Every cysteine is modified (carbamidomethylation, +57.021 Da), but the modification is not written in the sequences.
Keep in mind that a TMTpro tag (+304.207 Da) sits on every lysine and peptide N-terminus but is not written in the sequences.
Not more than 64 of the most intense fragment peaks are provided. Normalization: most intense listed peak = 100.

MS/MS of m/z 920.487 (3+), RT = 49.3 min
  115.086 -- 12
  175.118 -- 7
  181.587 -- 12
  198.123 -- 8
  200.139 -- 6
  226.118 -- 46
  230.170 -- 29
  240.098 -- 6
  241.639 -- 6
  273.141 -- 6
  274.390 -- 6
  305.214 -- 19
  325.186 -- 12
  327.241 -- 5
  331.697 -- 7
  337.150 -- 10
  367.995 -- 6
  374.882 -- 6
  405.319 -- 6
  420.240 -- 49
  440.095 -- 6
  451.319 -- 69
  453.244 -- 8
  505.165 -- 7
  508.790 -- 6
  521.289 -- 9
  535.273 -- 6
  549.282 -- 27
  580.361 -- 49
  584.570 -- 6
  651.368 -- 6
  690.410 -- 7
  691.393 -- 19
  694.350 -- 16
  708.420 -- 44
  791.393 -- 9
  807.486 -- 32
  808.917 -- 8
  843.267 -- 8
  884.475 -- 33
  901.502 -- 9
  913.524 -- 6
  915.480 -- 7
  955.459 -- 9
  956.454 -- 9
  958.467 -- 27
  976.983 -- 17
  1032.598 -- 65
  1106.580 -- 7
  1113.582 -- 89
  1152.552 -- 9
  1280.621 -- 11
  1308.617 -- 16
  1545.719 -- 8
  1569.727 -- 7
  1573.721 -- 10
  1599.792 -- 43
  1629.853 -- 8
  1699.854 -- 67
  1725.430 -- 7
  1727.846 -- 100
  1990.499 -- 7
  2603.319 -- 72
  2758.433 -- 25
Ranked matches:
  DEPVRPDQETQQPQVQEK, probability 0.99
Mods: only the fixed ones
Calculated mass: 2758.4383 Da
Bonds covered: 10 of 17
Precursor neutral mass: 2758.439 Da
Interpreted peaks: 198.12 is int QP-CO | 226.12 is int QP | 305.21 is tag ion | 325.19 is int PQV | 420.24 is b1 | 451.32 is y1 | 453.24 is int QPQV | 521.29 is a2 | 549.28 is b2 | 580.36 is y2 | 690.41 is y3-H2O | 691.39 is y3-NH3 | 708.42 is y3 | 791.39 is b11-H2O²⁺ | 807.49 is y4 | 884.48 is b5-NH3 | 901.50 is b5 | 976.98 is b14²⁺ | 1032.60 is y6 | 1113.58 is b7 | 1599.79 is b11 | 1699.85 is a12 | 1727.85 is b12

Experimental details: The sample comes from Mus musculus. Sample conditions: material: chondrocytes; extract: total protein (unenriched); fraction: 10. Proteins were digested with trypsin. Spectra were acquired on Orbitrap Fusion Lumos.